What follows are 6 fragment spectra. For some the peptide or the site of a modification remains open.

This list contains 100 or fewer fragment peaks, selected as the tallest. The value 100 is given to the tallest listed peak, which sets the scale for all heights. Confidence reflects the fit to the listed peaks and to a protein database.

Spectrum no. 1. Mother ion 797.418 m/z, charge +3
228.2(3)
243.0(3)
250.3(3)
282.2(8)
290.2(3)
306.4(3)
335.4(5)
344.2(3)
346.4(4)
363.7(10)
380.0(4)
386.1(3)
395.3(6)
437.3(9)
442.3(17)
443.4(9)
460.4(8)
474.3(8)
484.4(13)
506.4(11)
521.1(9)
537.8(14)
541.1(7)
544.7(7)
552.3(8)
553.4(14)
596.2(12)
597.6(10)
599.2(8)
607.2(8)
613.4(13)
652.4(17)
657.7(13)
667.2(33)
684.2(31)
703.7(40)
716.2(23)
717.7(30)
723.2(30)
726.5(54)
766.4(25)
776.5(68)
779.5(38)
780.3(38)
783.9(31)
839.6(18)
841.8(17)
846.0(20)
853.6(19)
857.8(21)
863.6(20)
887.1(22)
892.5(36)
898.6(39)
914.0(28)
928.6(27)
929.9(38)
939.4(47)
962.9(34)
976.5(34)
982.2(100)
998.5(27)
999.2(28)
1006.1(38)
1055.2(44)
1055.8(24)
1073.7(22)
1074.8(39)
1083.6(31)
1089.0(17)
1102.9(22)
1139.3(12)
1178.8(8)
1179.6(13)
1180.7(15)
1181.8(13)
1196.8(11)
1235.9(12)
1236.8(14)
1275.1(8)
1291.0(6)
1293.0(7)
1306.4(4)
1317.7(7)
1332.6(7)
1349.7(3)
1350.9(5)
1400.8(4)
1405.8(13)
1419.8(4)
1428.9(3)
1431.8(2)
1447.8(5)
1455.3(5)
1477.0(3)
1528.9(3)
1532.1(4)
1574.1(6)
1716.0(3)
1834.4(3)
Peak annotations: [(282.2, "y2 +PR[Label:13C(6)15N(4)]"), (395.3, "y3 +I"), (726.5, "y6 +PAY"), (363.7, "y6²⁺"), (898.6, "y8 +GD"), (1431.8, "y13"), (716.2, "y13²⁺"), (1179.6, "b11"), (1405.8, "b13 +LL"), (703.7, "b13²⁺"), (1055.2, "b20²⁺"), (766.4, "y14²⁺ or b15-H2O²⁺"), (998.5, "b19²⁺ or b10-H2O")]
Call: GYNAVNQIVGYLLSGDPAYIPR[Label:13C(6)15N(4)] 65%

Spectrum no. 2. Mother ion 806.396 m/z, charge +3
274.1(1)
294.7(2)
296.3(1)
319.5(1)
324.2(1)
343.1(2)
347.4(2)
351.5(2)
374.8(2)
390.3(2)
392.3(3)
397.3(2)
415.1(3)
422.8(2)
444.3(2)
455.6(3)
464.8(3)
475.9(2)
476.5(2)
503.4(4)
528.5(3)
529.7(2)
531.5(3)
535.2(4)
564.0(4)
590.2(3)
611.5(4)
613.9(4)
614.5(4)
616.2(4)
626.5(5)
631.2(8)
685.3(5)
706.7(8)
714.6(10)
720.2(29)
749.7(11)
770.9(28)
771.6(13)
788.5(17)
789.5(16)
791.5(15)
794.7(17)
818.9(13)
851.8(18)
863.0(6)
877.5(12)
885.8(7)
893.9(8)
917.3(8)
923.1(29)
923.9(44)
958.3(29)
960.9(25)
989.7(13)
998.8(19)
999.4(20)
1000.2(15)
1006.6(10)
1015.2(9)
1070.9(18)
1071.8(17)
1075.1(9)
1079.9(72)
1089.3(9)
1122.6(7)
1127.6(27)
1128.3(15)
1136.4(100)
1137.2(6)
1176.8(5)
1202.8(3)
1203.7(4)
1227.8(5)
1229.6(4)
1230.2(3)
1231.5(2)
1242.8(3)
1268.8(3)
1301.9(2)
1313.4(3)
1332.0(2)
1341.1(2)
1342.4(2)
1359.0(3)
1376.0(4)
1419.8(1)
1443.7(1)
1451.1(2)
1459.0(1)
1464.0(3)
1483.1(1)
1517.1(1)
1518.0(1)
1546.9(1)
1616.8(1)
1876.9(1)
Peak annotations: [(503.4, "y4"), (877.5, "y7 +DMQ"), (1006.6, "y8 +E"), (685.3, "y11²⁺ +QK[Label:13C(6)15N(2)]V"), (1176.8, "b10"), (706.7, "b12²⁺ +K[Label:13C(6)15N(2)]V"), (770.9, "b13²⁺ +E"), (893.9, "b15²⁺ +DM"), (958.3, "b16²⁺ +Q"), (1015.2, "b17²⁺ +N"), (1079.9, "b18²⁺ +E"), (1136.4, "b19²⁺ +L"), (1070.9, "b18-H2O²⁺ or b18-NH3²⁺")]
Call: LNQYESSLIQK[Label:13C(6)15N(2)]VEDMQNELQ 99%
Mods: a heavy SILAC label on K11
Monoisotopic mass: 2416.1672 Da
Share of listed intensity explained: 35%
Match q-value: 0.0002
Order not shown by the fragments: L1-I9, K11-V12, D14-M15

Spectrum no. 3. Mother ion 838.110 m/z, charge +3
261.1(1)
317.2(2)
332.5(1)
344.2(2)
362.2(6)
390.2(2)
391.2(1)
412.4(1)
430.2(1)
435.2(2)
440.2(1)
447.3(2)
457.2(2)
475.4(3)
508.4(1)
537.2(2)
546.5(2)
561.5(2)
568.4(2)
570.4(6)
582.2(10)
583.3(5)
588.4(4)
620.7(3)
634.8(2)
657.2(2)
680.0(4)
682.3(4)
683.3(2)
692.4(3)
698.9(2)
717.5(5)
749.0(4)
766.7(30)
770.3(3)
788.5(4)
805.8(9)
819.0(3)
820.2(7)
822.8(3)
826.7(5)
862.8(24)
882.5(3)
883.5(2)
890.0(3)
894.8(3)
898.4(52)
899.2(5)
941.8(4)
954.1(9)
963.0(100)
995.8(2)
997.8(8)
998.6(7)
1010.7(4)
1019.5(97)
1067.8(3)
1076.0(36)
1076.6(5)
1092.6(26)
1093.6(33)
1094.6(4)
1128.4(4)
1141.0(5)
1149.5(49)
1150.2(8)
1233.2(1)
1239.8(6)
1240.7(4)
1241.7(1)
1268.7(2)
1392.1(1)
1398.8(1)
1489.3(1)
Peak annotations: [(561.5, "y10²⁺"), (1268.7, "y11 +F"), (692.4, "y12²⁺ +D"), (749.0, "y13²⁺ +L"), (805.8, "y14²⁺ +N"), (898.4, "y16²⁺ +AN"), (963.0, "y17²⁺ +E"), (1019.5, "y18²⁺ +L"), (1076.0, "y19²⁺ +L"), (1149.5, "y20²⁺ +F"), (362.2, "b3 +TLF"), (475.4, "b4 +L"), (588.4, "b5 +L"), (717.5, "b6 +E"), (788.5, "b7 +A"), (954.1, "y17-H2O²⁺"), (570.4, "b5-H2O"), (766.7, "b14-H2O²⁺ or y20³⁺"), (862.8, "y7 or y15²⁺")]
Call: TLFLLEANNLDFASTK[Label:13C(6)15N(2)]EELEAK[Label:13C(6)15N(2)] 99%
Mods: a heavy SILAC label on K16 and a heavy SILAC label on K22
Monoisotopic mass: 2511.3079 Da
Share of listed intensity explained: 66%
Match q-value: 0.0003
Order not shown by the fragments: T1-L2, A13-K22

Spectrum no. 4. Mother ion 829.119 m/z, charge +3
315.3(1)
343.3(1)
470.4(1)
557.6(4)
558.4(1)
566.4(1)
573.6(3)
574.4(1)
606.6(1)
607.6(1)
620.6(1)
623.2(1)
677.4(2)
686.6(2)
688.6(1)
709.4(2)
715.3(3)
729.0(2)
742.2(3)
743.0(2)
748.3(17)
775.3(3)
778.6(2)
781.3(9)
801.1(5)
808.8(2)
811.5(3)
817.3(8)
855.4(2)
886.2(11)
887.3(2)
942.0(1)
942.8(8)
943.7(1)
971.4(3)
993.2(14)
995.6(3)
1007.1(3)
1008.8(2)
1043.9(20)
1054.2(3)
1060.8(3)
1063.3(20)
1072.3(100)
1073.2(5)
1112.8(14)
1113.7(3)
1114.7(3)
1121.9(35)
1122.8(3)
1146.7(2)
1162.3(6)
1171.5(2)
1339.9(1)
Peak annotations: [(778.6, "y7"), (801.1, "y14²⁺"), (886.2, "y16²⁺ +VA"), (993.2, "y18²⁺ +TL"), (1043.9, "y19²⁺ +T"), (1072.3, "y20²⁺ +G"), (1121.9, "y21²⁺ +V"), (748.3, "y21³⁺"), (1171.5, "y22²⁺ +V"), (1008.8, "b20²⁺"), (1063.3, "y20-H2O²⁺"), (1112.8, "y21-H2O²⁺"), (1162.3, "y22-H2O²⁺"), (781.3, "y22³⁺ or b16-H2O²⁺")]
Call: GSVVGTTLVAETVK[Label:13C(6)15N(2)]DLEGK[Label:13C(6)15N(2)]DLSDK[Label:13C(6)15N(2)] 90%
Mods: a heavy SILAC label on K14, a heavy SILAC label on K19 and a heavy SILAC label on K24
Monoisotopic mass: 2484.3385 Da
Share of listed intensity explained: 73%
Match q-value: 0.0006
Order not shown by the fragments: G1-S2, T7-L8, V9-A10, E11-E17, G18-D20, L21-K24

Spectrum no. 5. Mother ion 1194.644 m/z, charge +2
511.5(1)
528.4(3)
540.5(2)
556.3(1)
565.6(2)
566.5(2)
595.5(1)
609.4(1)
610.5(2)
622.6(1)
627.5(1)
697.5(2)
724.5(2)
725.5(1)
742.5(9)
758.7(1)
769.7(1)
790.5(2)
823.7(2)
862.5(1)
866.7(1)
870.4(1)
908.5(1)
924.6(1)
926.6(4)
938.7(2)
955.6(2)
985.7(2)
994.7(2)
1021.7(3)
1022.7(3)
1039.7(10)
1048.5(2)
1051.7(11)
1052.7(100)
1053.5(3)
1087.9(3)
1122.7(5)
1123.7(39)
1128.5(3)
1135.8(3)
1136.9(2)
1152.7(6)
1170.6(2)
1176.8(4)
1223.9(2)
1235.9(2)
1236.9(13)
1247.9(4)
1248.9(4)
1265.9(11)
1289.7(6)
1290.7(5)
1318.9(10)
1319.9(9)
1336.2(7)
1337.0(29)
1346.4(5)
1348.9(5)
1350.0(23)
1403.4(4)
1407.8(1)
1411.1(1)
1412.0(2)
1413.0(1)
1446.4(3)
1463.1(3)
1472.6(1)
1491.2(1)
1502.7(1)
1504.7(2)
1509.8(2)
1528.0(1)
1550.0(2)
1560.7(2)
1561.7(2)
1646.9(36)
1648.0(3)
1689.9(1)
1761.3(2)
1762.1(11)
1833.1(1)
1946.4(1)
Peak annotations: [(955.6, "y7"), (1052.7, "y8 +P"), (1123.7, "y9 +A"), (1236.9, "y10 +L"), (1350.0, "y11 +L"), (1463.1, "y12 +I"), (1646.9, "y14 +PS"), (1762.1, "y15 +D"), (1087.9, "y19²⁺"), (742.5, "b7"), (926.6, "b9 +PS"), (1039.7, "b10 +I"), (1152.7, "b11 +L"), (1265.9, "b12 +L"), (1337.0, "b13 +A"), (1833.1, "b17"), (724.5, "b7-H2O"), (1021.7, "b10-H2O"), (1135.8, "b11-NH3"), (1247.9, "b12-H2O"), (1318.9, "b13-H2O"), (1053.5, "y8+i"), (1136.9, "b11-NH3+i"), (1648.0, "y14+i")]
Call: TLQGNLDPSILLAPWNVIEER[Label:13C(6)15N(4)] 99%
Mods: a heavy SILAC label on R21
Monoisotopic mass: 2387.2724 Da
Share of listed intensity explained: 69%
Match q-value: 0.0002
Order not shown by the fragments: T1-L2, Q3-L6, P8-S9, W15-V17, I18-R21

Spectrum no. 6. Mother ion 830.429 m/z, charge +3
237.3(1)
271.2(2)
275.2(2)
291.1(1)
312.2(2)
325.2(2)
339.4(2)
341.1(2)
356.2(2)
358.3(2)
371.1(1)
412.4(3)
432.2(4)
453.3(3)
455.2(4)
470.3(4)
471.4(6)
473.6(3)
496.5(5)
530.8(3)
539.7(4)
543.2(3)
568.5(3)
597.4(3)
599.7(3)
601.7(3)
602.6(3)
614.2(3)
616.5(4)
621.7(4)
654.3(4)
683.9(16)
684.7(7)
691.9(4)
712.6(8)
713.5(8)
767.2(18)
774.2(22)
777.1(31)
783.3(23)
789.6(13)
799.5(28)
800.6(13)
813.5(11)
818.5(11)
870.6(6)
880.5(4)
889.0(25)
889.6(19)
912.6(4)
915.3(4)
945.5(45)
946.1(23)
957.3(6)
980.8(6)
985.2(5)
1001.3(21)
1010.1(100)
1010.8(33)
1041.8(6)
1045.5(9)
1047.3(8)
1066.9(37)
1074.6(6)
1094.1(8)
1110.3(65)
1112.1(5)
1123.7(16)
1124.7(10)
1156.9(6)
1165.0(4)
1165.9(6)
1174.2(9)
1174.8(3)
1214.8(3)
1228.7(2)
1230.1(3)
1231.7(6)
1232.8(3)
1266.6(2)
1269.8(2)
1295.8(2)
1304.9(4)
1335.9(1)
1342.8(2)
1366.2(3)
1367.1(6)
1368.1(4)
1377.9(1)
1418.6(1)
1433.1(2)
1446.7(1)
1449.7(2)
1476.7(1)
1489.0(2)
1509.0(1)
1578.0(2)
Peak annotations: [(597.4, "y5"), (712.6, "y6 +D"), (799.5, "y7 +S"), (912.6, "y8 +I"), (1041.8, "y9 +E"), (1269.8, "y11 +LD"), (683.9, "y12²⁺ +P"), (767.2, "y13²⁺ +R[Label:13C(6)15N(4)]"), (889.0, "y15²⁺ +DE"), (945.5, "y16²⁺ +L"), (1010.1, "y17²⁺ +E"), (1066.9, "y18²⁺ +L"), (1110.3, "y19²⁺ +S"), (1174.2, "y20²⁺ +Q"), (783.3, "y20³⁺"), (271.2, "b3 +AAQ"), (358.3, "b4 +S"), (471.4, "b5 +L"), (713.5, "b7 +EL"), (1123.7, "b10 +DER[Label:13C(6)15N(4)]"), (1578.0, "b14"), (789.6, "b14²⁺"), (1047.3, "b19²⁺"), (1001.3, "y17-H2O²⁺"), (453.3, "b5-H2O"), (800.6, "y7+i"), (1124.7, "b10+i")]
Call: AAQSLELDER[Label:13C(6)15N(4)]PLDEISDVTELK[Label:13C(6)15N(2)] 99%
Mods: a heavy SILAC label on R10 and a heavy SILAC label on K22
Monoisotopic mass: 2488.2663 Da
Share of listed intensity explained: 57%
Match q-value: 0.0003
Order not shown by the fragments: D8-E9, L12-D13, V18-T19, E20-K22

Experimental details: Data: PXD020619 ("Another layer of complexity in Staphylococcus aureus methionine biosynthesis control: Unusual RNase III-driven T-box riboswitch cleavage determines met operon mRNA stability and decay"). Species of origin: Staphylococcus aureus subsp. aureus str. Newman. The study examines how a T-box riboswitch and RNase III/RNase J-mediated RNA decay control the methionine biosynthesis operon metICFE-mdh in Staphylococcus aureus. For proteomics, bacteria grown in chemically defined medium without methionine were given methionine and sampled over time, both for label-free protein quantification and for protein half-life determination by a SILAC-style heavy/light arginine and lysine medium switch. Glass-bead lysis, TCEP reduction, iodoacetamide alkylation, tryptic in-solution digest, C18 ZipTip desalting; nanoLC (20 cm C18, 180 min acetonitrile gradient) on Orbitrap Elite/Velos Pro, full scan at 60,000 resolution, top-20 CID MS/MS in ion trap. Protein cleavage by trypsin. Fragment m/z values are accurate only to about 0.5.